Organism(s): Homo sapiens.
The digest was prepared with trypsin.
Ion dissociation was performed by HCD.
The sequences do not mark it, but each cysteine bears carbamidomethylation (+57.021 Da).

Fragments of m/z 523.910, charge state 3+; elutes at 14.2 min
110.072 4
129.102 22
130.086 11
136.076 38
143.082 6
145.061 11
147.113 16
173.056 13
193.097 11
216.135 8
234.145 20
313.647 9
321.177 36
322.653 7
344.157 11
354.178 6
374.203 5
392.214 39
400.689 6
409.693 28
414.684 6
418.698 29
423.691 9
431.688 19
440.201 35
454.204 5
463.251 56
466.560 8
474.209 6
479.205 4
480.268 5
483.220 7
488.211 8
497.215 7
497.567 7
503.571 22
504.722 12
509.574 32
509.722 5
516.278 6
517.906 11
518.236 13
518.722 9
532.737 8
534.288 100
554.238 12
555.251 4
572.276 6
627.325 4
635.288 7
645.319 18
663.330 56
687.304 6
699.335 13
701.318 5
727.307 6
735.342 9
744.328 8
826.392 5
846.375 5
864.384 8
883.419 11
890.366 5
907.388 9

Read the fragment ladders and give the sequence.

The precursor's neutral mass is 1568.708 Da, given m/z 523.910 and charge 3+.

From a start of water plus a proton (19.018), the y ions read from the C-terminal end:
y1 147.113: +128.095 = K
y2 234.145: +87.032 = S
y3 321.177: +87.032 = S
y4 392.214: +71.037 = A
y5 463.251: +71.037 = A
y6 534.288: +71.037 = A
y7 663.330: +129.042 = E
y8 826.392: +163.062 = Y
y9 883.419: +57.027 = G
The last y ion falls 686.30 short of MH+, which corresponds to residues not identified by this step

b series, read from the N-terminus, starting from a proton (1.007):
b 173.056: +172.049 = possibly D + G (order not shown)
b 572.276: +399.220 = residues not identified by this step
b 687.304: +115.028 = D
b 744.328: +57.024 = G
b 907.388: +163.060 = Y

Putting the steps together: (172.049 Da)(399.220 Da)DGYEAAASSK. This is not a full sequence.

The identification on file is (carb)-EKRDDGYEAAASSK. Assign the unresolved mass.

172.049: (carb)-E, 172.048 by calculation
399.220: KRD, 399.223 by calculation
The whole peptide comes to 1568.707 Da, against 1568.708 measured.

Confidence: near certain
Interpreted peaks: y1-H2O (129.10), y1-NH3 (130.09), Y immonium (136.08), internal-AA (143.08), a1 (145.06), y1 (147.11), b1 (173.06), y2-H2O (216.14), y2 (234.15), y3 (321.18), b5^2 (344.16), y4-H2O (374.20), y4 (392.21), b7^2 (454.20), y5 (463.25), y13^3 (466.56), y6-H2O (516.28), p-H2O^3 (517.91), p-NH3^3 (518.24), b8^2 (518.72), y6 (534.29), b9^2 (554.24), b4-NH3 (555.25), b4 (572.28), y12^2 (635.29), y7-H2O (645.32), y7 (663.33), b5 (687.30), y13^2 (699.34), b6-NH3 (727.31), b6 (744.33), y8 (826.39), y9 (883.42), b7-NH3 (890.37), b7 (907.39)